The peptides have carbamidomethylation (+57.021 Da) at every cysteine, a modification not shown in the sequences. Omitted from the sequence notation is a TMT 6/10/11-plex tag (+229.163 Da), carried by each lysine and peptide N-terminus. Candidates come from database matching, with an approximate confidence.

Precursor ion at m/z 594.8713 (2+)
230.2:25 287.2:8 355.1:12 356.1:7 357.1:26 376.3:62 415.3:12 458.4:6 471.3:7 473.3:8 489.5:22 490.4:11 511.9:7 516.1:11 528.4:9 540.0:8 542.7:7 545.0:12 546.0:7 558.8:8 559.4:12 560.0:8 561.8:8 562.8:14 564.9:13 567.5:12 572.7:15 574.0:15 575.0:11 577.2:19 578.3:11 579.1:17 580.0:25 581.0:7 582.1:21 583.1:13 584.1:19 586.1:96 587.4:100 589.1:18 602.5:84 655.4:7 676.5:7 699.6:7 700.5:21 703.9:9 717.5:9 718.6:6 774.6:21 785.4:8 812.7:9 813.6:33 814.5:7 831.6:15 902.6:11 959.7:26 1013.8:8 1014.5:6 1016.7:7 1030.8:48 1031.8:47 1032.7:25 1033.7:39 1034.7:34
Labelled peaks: b1 (287.2) | y1 (376.3) | b2 (415.3) | y2-H2O (471.3) | y2 (489.5) | a4 (559.4) | p-H2O²⁺ (586.1) | b4 (587.4) | y3 (602.5) | y4-H2O (699.6) | b5 (700.5) | y4 (717.5) | y5 (774.6) | b6 (813.6) | b6 iso1 (814.5) | y6 (902.6)
Top candidate: GQGDLLK
Reliability: high
Modified residues: only the fixed ones
Calculated monoisotopic mass: 1187.7280 Da
Error: +0.1 ppm
Cleavages seen: 6 of 6
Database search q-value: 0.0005
Protein: Inactive phospholipase C-like protein 1 (PLCL1, Q15111)
Location: 1036-1042
Species: Homo sapiens

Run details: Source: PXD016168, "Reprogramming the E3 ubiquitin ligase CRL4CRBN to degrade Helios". The sample was prepared from Homo sapiens. Conditions of this sample: run type: fraction series; strain: Jurkat; material: cells; health: T-cell acute lymphoblastic leukemia cell line; time: 4 hours; tmt channels: vehicle (DMSO) x3, ALV1 1 µM, ALV2 1 µM; fraction: 18. Cleavage enzyme: trypsin. These are CID spectra acquired on Orbitrap Fusion Lumos. Expect fragment mass errors of up to 0.5 m/z.